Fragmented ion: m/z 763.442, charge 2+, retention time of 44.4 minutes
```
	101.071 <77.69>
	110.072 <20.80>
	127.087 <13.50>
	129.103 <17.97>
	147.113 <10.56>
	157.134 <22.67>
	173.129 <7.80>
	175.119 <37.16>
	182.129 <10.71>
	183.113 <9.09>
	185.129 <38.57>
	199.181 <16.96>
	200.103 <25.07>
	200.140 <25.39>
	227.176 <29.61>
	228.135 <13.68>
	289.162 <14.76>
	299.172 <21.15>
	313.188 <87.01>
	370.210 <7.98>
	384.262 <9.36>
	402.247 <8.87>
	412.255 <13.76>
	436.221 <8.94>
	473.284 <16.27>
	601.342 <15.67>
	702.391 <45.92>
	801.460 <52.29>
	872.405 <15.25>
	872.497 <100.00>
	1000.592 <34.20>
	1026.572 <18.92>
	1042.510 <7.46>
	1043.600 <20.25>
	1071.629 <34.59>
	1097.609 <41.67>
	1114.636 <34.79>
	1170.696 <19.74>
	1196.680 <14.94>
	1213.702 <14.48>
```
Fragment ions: 175.119 = y1; 289.162 = y2; 402.247 = y3; 473.284 = y4; 601.342 = y5; 702.391 = y6; 801.460 = y7; 872.497 = y8; 1043.600 = y9; 1114.636 = y10; 1213.702 = y11; 185.129 = b2; 313.188 = b3; 412.255 = b4; 1026.572 = y9-NH3; 1097.609 = y10-NH3; 1196.680 = y11-NH3; 157.134 = a2; 384.262 = a4; 200.103 = AQ internal; 200.140 = QV-CO internal; 228.135 = QV internal; 299.172 = AQV internal; 370.210 = AQVA internal; 101.071 = imm. Q
Sequence: LAQVAK(carb)AVTQALNR (98%)
Bond coverage: 12 of 13
From protein: Talin-1 (TLN1, Q9Y490)
Neutral mass: 1524.869 Da
Residues the ladder does not order: L1-A2

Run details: Biological source: Homo sapiens. Conditions of this sample: clinical group: histologically normal; time: adult; material: platelets; extract: basic reversed-phase peptide fractionation; method: basic reversed-phase fractionation, LTQ Orbitrap Velos; fraction: 04. Proteins were cut into peptides with trypsin. Fragmentation = HCD.